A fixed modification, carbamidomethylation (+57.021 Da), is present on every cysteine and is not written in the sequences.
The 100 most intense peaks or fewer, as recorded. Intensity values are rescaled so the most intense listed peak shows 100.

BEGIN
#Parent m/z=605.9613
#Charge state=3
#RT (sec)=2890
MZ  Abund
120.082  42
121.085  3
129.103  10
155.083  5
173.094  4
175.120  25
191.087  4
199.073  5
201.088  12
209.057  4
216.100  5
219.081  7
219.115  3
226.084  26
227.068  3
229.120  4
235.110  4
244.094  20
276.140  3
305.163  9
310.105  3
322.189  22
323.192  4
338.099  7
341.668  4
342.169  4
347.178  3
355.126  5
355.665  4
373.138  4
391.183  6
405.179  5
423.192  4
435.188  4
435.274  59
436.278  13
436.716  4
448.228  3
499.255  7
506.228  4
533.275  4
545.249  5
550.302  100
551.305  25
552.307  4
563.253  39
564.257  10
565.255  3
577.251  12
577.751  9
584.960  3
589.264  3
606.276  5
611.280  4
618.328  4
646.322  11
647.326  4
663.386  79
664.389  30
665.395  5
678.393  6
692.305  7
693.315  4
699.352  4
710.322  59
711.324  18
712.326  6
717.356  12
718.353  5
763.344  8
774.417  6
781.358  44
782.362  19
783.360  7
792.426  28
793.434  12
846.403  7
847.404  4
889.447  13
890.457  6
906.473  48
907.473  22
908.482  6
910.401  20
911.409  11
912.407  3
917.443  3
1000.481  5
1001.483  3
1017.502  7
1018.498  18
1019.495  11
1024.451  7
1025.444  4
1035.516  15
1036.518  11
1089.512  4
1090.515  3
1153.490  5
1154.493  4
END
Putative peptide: KM[+15.9949]ATDFAENELDLFR (99%)
Molecular formula: C79H122N20O27S
Intensity explained: 90%
Cleavages seen: 13 of 14
Protein match: Non-structural maintenance of chromosomes element 1 homolog (NSMCE1, Q8WV22)
Position in protein: 96-110
Neutral mass: 1814.862 Da
Fragment annotation: 550.302 y4, 663.386 y5, 435.274 y3, 710.322 b6, 906.473 y7, 781.358 b7, 120.082 Imm-F, 563.253 b5, 664.389 y5 isotope, 792.426 y6, 226.084 internal EN-18, 175.120 y1, 551.305 y4 isotope, 322.189 y2, 907.473 y7 isotope, 244.094 internal EN, 910.401 b8, 782.362 b7 isotope, 1018.498 y8-17, 711.324 b6 isotope, 1035.516 y8, 889.447 y7-17, 436.278 y3 isotope, 201.088 internal AE, 793.434 y6 isotope, 717.356 b7-64, 577.251 b10^2+, 646.322 b6-64, 1019.495 y8-17 isotope, 911.409 b8 isotope, 1036.518 y8 isotope, 564.257 b5 isotope, 305.163 y2-17, 577.751 b10^2+ isotope, 763.344 b7-18, 499.255 b5-64, 692.305 b6-18, 219.081 internal M[+15.9949]A, 1024.451 b9, 1017.502 y8-18, 846.403 b8-64, 783.360 b7 2nd isotope, 712.326 b6 2nd isotope, 908.482 y7 2nd isotope, 774.417 y6-18, 391.183 b7^2+, 890.457 y7-17 isotope, 718.353 b7-64 isotope, 355.126 internal ENE-18, 155.083 internal AT-18, 665.395 y5 2nd isotope, 1153.490 b10, 216.100 internal EN-28, 229.120 internal LD, 552.307 y4 2nd isotope, 1154.493 b10 isotope, 647.326 b6-64 isotope, 323.192 y2 isotope, 355.665 b6^2+, 191.087 internal M[+15.9949]A-28, 435.188 internal ATDF, 173.094 internal AT, 847.404 b8-64 isotope, 373.138 internal ENE, 533.275 y4-17, 347.178 b3, 912.407 b8 2nd isotope, 565.255 b5 2nd isotope, 121.085 Imm-F isotope, 219.115 internal FA, 276.140 b2, 448.228 b4

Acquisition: Sampled organism(s): Homo sapiens. Fragment ions were generated by HCD.